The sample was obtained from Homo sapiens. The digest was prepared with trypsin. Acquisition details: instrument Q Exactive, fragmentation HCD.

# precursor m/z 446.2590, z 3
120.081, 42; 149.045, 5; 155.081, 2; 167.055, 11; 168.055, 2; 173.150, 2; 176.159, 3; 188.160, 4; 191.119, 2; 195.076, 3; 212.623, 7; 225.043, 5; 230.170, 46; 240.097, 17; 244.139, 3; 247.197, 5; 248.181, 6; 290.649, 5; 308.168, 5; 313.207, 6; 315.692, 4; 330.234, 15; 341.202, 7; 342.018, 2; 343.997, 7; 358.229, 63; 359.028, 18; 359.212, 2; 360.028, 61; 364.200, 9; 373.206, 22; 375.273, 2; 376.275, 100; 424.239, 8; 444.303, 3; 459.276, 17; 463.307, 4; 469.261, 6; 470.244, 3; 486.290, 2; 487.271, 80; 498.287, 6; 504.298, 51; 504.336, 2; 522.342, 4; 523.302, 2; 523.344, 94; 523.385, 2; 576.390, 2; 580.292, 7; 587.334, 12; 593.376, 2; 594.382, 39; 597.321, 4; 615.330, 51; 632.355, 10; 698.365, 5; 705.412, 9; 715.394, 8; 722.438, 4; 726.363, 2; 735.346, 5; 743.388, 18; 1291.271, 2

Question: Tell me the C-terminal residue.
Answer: It is lysine (K).

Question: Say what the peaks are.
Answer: 376.28 y1, 523.34 y2, 594.38 y3, 722.44 y4, 358.23 b1, 487.27 b2, 615.33 b3, 743.39 b4, 705.41 y4-NH3, 469.26 b2-H2O, 470.24 b2-NH3, 597.32 b3-H2O, 726.36 b4-NH3, 330.23 a1, 459.28 a2, 587.33 a3, 715.39 a4, 120.08 F immonium, 230.17 tag ion

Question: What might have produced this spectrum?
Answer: (tmt)-QEQQAFK(tmt) [confident, 99%]

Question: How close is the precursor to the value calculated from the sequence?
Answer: The mass error is -0.1 ppm, as the calculated m/z is 446.2590.

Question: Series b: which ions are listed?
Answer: b1, b2, b3 and b4.

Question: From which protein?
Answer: Cytoskeleton-associated protein 4 (CKAP4, Q07065), residues 333 to 339.